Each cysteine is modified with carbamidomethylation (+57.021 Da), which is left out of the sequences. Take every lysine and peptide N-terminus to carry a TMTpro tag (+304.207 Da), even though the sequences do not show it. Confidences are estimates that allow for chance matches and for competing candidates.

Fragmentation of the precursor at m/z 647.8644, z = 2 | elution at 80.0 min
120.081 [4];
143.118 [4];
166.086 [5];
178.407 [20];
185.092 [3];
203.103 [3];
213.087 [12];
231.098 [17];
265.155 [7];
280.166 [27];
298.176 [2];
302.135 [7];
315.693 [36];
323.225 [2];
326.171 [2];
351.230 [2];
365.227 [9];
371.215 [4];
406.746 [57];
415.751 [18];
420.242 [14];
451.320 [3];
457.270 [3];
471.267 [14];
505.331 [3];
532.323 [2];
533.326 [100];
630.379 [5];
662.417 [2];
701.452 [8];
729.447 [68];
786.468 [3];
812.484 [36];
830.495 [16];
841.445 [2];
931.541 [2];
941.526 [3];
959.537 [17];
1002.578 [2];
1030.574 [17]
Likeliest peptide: DLPVTEAVF
Probability correct: 99%
Not ruled out: none
Modifications: only the fixed ones
Chemical formula: C54[13C]7H96N10[15N]2O18
Precursor mass error: +0.1 ppm
Share of listed intensity explained: 67%
Cleavages seen: 8 of 8
Protein match: Leucine-rich PPR motif-containing protein, mitochondrial (LRPPRC, P42704)
Position in protein: 227-235
Protein's organism: Homo sapiens
Measured neutral mass: 1293.714 Da
Termini: one end was not made by the enzyme
Residues the ladder does not order: none
Labelled peaks:
120.081 [4] F immonium;
143.118 [4] unknown;
166.086 [5] y_1;
178.407 [20] unknown;
185.092 [3] unknown;
203.103 [3] internal TE-CO;
213.087 [12] internal TE-H2O;
231.098 [17] internal TE;
265.155 [7] y_2;
280.166 [27] internal PVT-H2O;
298.176 [2] internal PVT;
302.135 [7] internal TEA;
315.693 [36] unknown;
323.225 [2] unknown;
326.171 [2] unknown;
351.230 [2] unknown;
365.227 [9] unknown;
371.215 [4] unknown;
406.746 [57] unknown;
415.751 [18] unknown;
420.242 [14] b_1;
451.320 [3] unknown;
457.270 [3] unknown;
471.267 [14] unknown;
505.331 [3] a_2;
532.323 [2] unknown;
533.326 [100] b_2;
630.379 [5] b_3;
662.417 [2] unknown;
701.452 [8] a_4;
729.447 [68] b_4;
786.468 [3] unknown;
812.484 [36] b_5-H2O;
830.495 [16] b_5;
841.445 [2] unknown;
931.541 [2] a_6;
941.526 [3] b_6-H2O;
959.537 [17] b_6;
1002.578 [2] a_7;
1030.574 [17] b_7

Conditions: Sample origin: Homo sapiens. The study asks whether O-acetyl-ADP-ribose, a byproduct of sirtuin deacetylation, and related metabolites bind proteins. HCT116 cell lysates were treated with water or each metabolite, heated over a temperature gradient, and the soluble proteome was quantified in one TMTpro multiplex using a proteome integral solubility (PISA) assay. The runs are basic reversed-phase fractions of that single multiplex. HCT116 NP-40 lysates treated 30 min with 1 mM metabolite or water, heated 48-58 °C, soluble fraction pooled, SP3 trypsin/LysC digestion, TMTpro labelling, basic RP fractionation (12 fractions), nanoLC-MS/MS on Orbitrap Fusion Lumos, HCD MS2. Sample conditions: strain: HCT116; material: cell lysate; extract: soluble fraction after 48-58 °C heat gradient; multiplexed treatments: water control, O-acetyl-ADP-ribose, ADP-ribose, nicotinamide, NAD, AMP (1 mM each). Digestion: trypsin. The instrument in this experiment was Orbitrap Fusion Lumos; ions were fragmented by HCD.